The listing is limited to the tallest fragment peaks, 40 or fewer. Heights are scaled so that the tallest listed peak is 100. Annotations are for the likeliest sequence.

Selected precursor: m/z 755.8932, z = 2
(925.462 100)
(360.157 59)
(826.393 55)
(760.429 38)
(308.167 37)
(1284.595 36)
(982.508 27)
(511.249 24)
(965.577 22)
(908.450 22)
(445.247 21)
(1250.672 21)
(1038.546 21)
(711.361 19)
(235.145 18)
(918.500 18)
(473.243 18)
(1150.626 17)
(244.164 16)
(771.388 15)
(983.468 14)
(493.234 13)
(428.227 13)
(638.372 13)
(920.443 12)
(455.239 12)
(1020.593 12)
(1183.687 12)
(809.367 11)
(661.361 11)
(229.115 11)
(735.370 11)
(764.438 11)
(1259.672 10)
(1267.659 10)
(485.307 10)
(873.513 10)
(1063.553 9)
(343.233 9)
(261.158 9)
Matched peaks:
m/z 925.46: y8
m/z 360.16: b3
m/z 826.39: y7
m/z 511.25: y4
m/z 908.45: y8-NH3
m/z 445.25: a4
m/z 1038.55: y9
m/z 711.36: y6
m/z 473.24: b4
m/z 493.23: y4-H2O
m/z 455.24: b4-H2O
m/z 809.37: y7-NH3
m/z 261.16: y2
Peptide candidates:
* LMDLIVN[Deamidated]SLYSNK - 98%
PTMs: deamidation on N7 | Formula: C67H111N15O22S | Monoisotopic mass: 1509.7749 Da | Precursor mass error: -2.0 ppm | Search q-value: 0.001 | Neutral mass: 1509.772 Da | Order not shown by the fragments: L1-D3, S8-L9, Y10-S11, N12-K13

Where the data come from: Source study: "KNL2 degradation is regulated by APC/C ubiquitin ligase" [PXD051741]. Sample: Arabidopsis thaliana. Experimental condition: extract: IgG bead affinity purification, in-gel tryptic digest. Protein cleavage by trypsin. The instrument in this experiment was maXis.